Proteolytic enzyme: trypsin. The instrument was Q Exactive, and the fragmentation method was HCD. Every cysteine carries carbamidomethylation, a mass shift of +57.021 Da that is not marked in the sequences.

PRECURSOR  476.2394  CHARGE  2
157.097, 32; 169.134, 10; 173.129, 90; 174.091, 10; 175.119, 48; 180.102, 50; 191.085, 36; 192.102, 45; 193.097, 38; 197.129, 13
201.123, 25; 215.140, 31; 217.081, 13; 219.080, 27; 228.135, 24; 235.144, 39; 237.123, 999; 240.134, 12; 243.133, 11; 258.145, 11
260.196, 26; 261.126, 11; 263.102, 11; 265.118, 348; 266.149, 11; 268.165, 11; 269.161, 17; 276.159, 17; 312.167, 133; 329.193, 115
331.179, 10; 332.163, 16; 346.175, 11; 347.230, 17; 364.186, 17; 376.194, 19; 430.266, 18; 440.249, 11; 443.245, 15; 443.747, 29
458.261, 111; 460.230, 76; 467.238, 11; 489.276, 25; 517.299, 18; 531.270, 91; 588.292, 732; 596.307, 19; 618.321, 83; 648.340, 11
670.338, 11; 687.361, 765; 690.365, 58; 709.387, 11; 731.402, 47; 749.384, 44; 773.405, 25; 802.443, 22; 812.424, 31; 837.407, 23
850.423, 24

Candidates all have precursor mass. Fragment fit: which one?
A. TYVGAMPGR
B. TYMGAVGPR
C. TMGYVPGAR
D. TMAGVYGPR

A = TYVGAMPGR. Totals of matched b and y ions: 9 for A, 5 for B, 2 for C and 5 for D.

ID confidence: 0.99
Peak annotations:
- internal-VG, 157.10
- y1, 175.12
- internal-VGA, 228.14
- a2, 237.12
- b2, 265.12
- y3-NH3, 312.17
- y3, 329.19
- b3-H2O, 346.18
- b3, 364.19
- y4, 460.23
- p-H2O^2+, 467.24
- y5, 531.27
- y6, 588.29
- y7-NH3, 670.34
- y7, 687.36
- y8, 850.42